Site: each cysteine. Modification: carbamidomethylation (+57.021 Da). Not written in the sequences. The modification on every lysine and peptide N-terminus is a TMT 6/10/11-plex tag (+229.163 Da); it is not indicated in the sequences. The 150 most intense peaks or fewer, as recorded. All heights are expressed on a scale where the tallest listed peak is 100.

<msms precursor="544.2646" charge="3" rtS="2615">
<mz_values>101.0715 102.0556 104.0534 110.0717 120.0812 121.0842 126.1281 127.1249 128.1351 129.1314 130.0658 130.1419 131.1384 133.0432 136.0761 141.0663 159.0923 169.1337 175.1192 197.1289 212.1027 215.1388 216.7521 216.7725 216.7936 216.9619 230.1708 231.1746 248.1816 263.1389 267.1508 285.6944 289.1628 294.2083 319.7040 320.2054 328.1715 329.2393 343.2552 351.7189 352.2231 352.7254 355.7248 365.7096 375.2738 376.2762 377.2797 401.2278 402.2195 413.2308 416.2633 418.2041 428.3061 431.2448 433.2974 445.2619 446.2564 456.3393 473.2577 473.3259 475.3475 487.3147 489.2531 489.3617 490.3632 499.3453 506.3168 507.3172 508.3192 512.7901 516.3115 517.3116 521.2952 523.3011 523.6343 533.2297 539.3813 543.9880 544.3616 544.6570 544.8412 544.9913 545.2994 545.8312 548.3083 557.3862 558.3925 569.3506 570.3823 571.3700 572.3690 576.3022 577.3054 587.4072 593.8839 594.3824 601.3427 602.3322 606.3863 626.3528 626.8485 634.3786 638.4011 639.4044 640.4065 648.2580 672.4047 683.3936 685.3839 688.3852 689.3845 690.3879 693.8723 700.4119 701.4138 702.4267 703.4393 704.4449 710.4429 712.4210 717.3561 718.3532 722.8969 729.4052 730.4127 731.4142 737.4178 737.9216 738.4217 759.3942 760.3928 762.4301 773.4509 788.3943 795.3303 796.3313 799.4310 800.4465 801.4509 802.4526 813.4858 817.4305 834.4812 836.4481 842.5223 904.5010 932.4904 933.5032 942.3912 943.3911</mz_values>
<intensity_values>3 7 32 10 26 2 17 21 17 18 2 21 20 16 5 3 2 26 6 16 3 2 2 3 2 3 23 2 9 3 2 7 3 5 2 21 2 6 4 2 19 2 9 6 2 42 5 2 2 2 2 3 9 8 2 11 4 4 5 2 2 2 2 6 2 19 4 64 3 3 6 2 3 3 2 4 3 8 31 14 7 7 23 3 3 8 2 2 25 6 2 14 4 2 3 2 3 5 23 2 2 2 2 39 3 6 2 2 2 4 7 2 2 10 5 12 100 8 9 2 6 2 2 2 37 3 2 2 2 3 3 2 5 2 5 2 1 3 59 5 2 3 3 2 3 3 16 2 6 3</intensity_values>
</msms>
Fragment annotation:
- 101.0715: Imm-Q
- 102.0556: Imm-E
- 104.0534: Imm-M
- 120.0812: Imm-F
- 121.0842: Imm-F iso1
- 126.1281: tag reporter
- 127.1249: tag reporter
- 128.1351: tag reporter
- 129.1314: tag reporter
- 130.1419: tag reporter
- 131.1384: tag reporter
- 175.1192: y1
- 230.1708: whole tag
- 231.1746: whole tag iso1
- 289.1628: y2
- 418.2041: y3
- 445.2619: b2
- 533.2297: y4
- 548.3083: a3
- 576.3022: b3
- 577.3054: b3 iso1
- 648.2580: y5
- 689.3845: b4
- 690.3879: b4 iso1
- 795.3303: y6
- 796.3313: y6 iso1
- 836.4481: b5
- 942.3912: y7
- 943.3911: y7 iso1
Candidate peptides: {"SQMIFFDDENR": 0.90}
Formula: C68[13C]4H108N17[15N]O23S
Calculated monoisotopic mass: 1629.7660 Da
Error: +3.7 ppm
Explained intensity: 23%
Bonds covered: 9 of 10
Protein: Magnesium-dependent phosphatase 1 (Mdp1, D4A4U3)
Precursor neutral mass: 1629.772 Da
Residues the ladder does not order: S1-Q2

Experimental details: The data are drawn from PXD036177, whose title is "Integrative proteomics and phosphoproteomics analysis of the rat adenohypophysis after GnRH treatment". Origin (species): Rattus norvegicus. Sample conditions: material: adenohypophysis; multiplexed conditions: negative control and GnRH (gonadorelin) treated. Proteolysis: trypsin. The measurements used Q Exactive HF as the mass spectrometer and HCD for fragmentation.